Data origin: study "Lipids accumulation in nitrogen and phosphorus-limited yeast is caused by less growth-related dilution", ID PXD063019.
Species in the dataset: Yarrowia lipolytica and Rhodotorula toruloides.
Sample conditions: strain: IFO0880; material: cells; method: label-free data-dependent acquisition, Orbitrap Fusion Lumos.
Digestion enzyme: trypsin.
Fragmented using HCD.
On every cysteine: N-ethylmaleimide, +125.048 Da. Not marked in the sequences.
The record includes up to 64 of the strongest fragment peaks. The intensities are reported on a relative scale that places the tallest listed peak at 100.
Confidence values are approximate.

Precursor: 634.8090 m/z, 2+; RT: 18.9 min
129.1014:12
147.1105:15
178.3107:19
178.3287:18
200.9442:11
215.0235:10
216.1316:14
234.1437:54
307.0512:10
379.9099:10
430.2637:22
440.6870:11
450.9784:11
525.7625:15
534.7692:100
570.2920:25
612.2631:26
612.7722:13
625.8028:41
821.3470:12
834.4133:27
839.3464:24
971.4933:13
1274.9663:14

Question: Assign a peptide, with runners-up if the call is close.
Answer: (+42.01)-SAPHSTSEPVSK [0.99]

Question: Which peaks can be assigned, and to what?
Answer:
129.1014 y1-H2O
147.1105 y1
216.1316 y2-H2O
234.1437 y2
430.2637 y4
525.7625 y10-H2O(2+)
534.7692 y10(2+)
570.2920 y11(2+)
625.8028 prec-H2O(2+)
821.3470 b8-H2O
834.4133 y8
839.3464 b8
971.4933 y9